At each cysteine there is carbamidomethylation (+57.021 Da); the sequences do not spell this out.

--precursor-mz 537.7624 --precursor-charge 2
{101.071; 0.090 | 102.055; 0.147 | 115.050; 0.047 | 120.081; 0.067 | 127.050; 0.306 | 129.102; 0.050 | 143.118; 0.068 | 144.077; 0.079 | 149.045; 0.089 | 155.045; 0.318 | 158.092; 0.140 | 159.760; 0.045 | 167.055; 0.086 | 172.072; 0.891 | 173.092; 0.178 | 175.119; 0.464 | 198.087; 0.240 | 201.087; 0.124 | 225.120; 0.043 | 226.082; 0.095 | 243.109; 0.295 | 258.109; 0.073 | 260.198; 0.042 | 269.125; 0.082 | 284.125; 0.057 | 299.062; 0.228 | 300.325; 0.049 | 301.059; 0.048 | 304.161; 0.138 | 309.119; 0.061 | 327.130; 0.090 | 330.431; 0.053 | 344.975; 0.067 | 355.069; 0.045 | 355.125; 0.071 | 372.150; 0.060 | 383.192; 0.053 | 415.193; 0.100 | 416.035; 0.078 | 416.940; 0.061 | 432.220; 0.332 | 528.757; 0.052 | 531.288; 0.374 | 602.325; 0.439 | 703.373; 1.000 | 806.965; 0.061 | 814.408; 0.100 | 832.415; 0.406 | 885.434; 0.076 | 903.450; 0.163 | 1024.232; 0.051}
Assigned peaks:
703.373 y(6)
172.072 b(2)
175.119 y(1)
602.325 y(5)
832.415 y(7)
531.288 y(4)
432.220 y(3)
155.045 b(2)-NH3
243.109 b(3)
173.092 internal TA
903.450 y(8)
102.055 imm E
158.092 y(1)-NH3
304.161 y(2)
201.087 internal AE
814.408 y(7)-H2O
415.193 y(3)-NH3
226.082 b(3)-NH3
101.071 imm Q
144.077 a(2)
885.434 y(8)-H2O
258.109 internal QE
355.125 b(4)-NH3
372.150 b(4)
528.757 parent-H2O 2+
Putative peptide: GNAETAVQER (prob. 0.99)
Chemical formula: C42H71N15O18 | Theoretical neutral mass: 1073.5102 Da | Cleavages seen: 8 of 9 | From protein: Bm9692 (Bm9692, A0A4E9FRL0) | Location: 494-503 | Protein's organism: Brugia malayi | Residues whose order the peaks leave open: G1-N2

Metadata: The sample comes from Brugia malayi. Experimental condition: material: whole worms; time: adult male; treatment: PNGase F deglycosylation in 18O water; extract: total tryptic peptides (no enrichment). Enzymatic digestion was performed using trypsin. Analysis was carried out on Q Exactive.